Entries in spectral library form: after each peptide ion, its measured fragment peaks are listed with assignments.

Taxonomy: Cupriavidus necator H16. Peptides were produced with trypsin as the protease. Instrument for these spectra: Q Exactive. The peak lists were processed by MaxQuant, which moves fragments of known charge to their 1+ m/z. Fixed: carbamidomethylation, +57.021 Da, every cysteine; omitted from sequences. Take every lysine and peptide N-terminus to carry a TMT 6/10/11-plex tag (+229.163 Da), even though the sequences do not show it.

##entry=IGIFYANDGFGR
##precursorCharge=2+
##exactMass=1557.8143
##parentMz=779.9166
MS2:
101.072 = 7.2%
102.056 = 5.6%
110.072 = 15.3%
112.088 = 6.4% (Imm-R-17)
120.082 = 23.2% (Imm-F)
136.077 = 19.3% (Imm-Y)
143.119 = 14.9%
158.094 = 8.7% (y1-17)
167.094 = 8.9%
169.135 = 4.5%
171.114 = 4.9%
173.151 = 14.3%
175.120 = 26.2% (y1)
183.150 = 5.0%
186.154 = 11.3%
228.136 = 8.4%
230.172 = 100.0% (tag ion)
247.198 = 5.5%
301.245 = 5.6%
315.261 = 18.2% (a1)
329.240 = 6.6%
343.256 = 27.0% (b1)
358.231 = 4.9%
376.278 = 32.9%
400.278 = 10.9% (b2)
433.299 = 7.3%
436.232 = 23.8% (y4)
447.315 = 7.9%
456.340 = 9.9%
477.325 = 5.8%
513.362 = 6.1% (b3)
527.376 = 6.1%
560.399 = 5.6%
660.431 = 4.5% (b4)
1123.590 = 4.6%
1216.574 = 7.8% (y11)
1404.693 = 8.2%
1493.895 = 5.5%
1558.820 = 26.8% (prec)
1558.950 = 10.0%
Confidence: near certain

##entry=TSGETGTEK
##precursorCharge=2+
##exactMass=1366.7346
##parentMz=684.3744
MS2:
167.056 = 1.9%
173.150 = 4.6%
186.154 = 2.6%
188.160 = 1.2%
225.044 = 1.9%
230.171 = 24.7% (tag ion)
239.096 = 2.2%
285.011 = 1.4%
287.194 = 1.5%
299.063 = 1.8%
303.224 = 2.9% (a1)
331.219 = 4.5% (b1)
355.071 = 2.0%
359.029 = 7.5%
374.225 = 1.9%
376.277 = 8.1% (y1)
418.251 = 1.8% (b2)
429.091 = 1.1%
505.320 = 2.4% (y2)
562.343 = 1.1%
576.321 = 1.8% (a4)
604.316 = 4.5% (b4)
663.389 = 3.8% (y4)
674.879 = 3.2%
705.363 = 1.9% (b5)
764.438 = 4.5% (y5)
863.433 = 1.9% (b7)
950.502 = 2.3% (y7)
992.473 = 3.4% (b8)
1010.486 = 2.2%
1037.535 = 4.5% (y8)
1138.579 = 3.8%
1168.600 = 1.5%
1191.621 = 3.0%
1195.612 = 6.0%
1209.626 = 3.9%
1212.625 = 32.6%
1323.720 = 3.8%
1349.738 = 9.0%
1367.747 = 100.0% (prec)
Confidence: near certain

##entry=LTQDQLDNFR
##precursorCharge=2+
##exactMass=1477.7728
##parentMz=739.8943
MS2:
112.088 = 6.2% (Imm-R-17)
120.082 = 17.9% (Imm-F)
143.119 = 9.6%
147.114 = 12.0%
158.094 = 10.7% (y1-17)
173.151 = 11.2%
175.120 = 36.8% (y1)
186.154 = 10.2%
226.156 = 6.6%
230.079 = 5.6% (internal DN)
230.172 = 76.4% (tag ion)
246.183 = 7.1%
305.163 = 6.5% (y2-17)
315.261 = 19.5% (a1)
322.190 = 5.9% (y2)
343.256 = 27.3% (b1)
376.278 = 5.7%
400.278 = 6.6%
419.206 = 7.5% (y3-17)
436.233 = 48.9% (y3)
444.304 = 11.0% (b2)
515.280 = 6.6%
572.363 = 9.1% (b3)
662.347 = 19.6%
687.390 = 33.6% (b4)
775.437 = 5.6%
792.403 = 26.3% (y6)
815.449 = 15.4% (b5)
890.462 = 15.3%
1004.502 = 17.3%
1043.560 = 18.3% (b7)
1103.574 = 6.2%
1136.535 = 17.9% (y9)
1157.603 = 5.7% (b8)
1249.622 = 6.6%
1306.646 = 9.8%
1321.873 = 7.8%
1323.666 = 61.8%
1477.969 = 21.5%
1478.786 = 100.0% (prec)
Confidence: near certain

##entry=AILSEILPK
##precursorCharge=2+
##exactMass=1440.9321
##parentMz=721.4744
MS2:
102.056 = 5.5% (Imm-E)
110.072 = 16.7%
120.082 = 16.7%
136.077 = 16.3%
143.119 = 4.8%
144.078 = 19.3%
155.082 = 6.9%
159.092 = 4.5%
173.151 = 6.1%
175.120 = 8.8%
186.154 = 5.4%
187.072 = 5.3%
215.115 = 10.5%
217.135 = 6.8%
230.172 = 46.4% (tag ion)
243.110 = 8.0%
245.130 = 5.6%
273.214 = 7.3% (a1)
300.132 = 6.8%
301.209 = 21.3% (b1)
302.152 = 5.4%
376.278 = 28.2% (y1)
386.298 = 5.6% (a2)
414.293 = 17.9% (b2)
473.331 = 100.0% (y2)
498.342 = 6.2%
527.377 = 11.1% (b3)
586.415 = 17.5% (y3)
614.410 = 5.6% (b4)
648.389 = 4.7%
743.453 = 20.7% (b5)
749.478 = 6.5%
828.543 = 4.8% (y5)
856.537 = 15.5% (b6)
915.574 = 5.5% (y6)
916.455 = 6.8%
969.621 = 13.5% (b7)
1136.540 = 4.5%
1287.822 = 8.5%
1441.944 = 70.9% (prec)
Confidence: near certain